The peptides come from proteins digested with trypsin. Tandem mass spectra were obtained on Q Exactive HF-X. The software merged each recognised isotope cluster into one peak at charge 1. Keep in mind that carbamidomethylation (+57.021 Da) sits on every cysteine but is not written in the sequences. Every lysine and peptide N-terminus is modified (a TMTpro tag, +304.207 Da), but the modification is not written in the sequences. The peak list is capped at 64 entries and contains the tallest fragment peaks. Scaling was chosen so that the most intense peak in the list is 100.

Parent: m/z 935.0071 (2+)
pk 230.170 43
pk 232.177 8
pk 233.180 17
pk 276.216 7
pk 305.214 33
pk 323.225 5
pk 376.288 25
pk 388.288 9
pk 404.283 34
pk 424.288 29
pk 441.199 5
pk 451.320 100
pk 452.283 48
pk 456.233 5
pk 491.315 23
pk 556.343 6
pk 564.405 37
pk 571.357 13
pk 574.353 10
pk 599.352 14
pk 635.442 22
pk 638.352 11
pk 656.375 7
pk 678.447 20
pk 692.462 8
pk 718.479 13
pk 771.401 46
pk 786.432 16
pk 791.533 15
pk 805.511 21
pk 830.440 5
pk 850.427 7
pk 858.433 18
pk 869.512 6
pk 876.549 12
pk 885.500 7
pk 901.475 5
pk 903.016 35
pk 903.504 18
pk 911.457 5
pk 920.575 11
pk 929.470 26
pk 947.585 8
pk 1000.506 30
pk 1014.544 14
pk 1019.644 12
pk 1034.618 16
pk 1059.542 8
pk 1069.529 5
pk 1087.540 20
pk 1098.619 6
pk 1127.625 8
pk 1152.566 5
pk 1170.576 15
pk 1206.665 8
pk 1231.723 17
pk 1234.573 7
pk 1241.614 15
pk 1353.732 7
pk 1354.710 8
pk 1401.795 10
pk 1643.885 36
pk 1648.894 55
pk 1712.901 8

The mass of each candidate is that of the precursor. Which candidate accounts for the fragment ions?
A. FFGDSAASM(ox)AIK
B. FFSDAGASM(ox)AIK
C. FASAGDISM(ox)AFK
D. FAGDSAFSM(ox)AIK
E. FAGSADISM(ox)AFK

Answer: A, FFGDSAASM(ox)AIK. The b and y ions that match come to 14 for A, 10 for B, 3 for C, 8 for D and 3 for E.

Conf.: confident
Peak annotations: 451.320 (y1 +K); 564.405 (y2 +I); 635.442 (y3 +A); 869.512 (y5 +SM(ox)); 1098.619 (y8 +SAA); 452.283 (b1 +F); 599.352 (b2 +F); 656.375 (b3 +G); 771.401 (b4 +D); 858.433 (b5 +S); 929.470 (b6 +A); 1000.506 (b7 +A); 1087.540 (b8 +S); 1234.573 (b9 +M(ox)); 718.479 (y4-CH4SO); 805.511 (y5-CH4SO); 876.549 (y6-CH4SO); 947.585 (y7-CH4SO); 1034.618 (y8-CH4SO); 1206.665 (y10-CH4SO); 1353.732 (y11-CH4SO); 911.457 (b6-H2O); 1069.529 (b8-H2O); 1170.576 (b9-CH4SO); 1241.614 (b10-CH4SO); 424.288 (a1); 571.357 (a2); 830.440 (a5); 901.475 (a6); 1059.542 (a8); 305.214 (cleaved tag)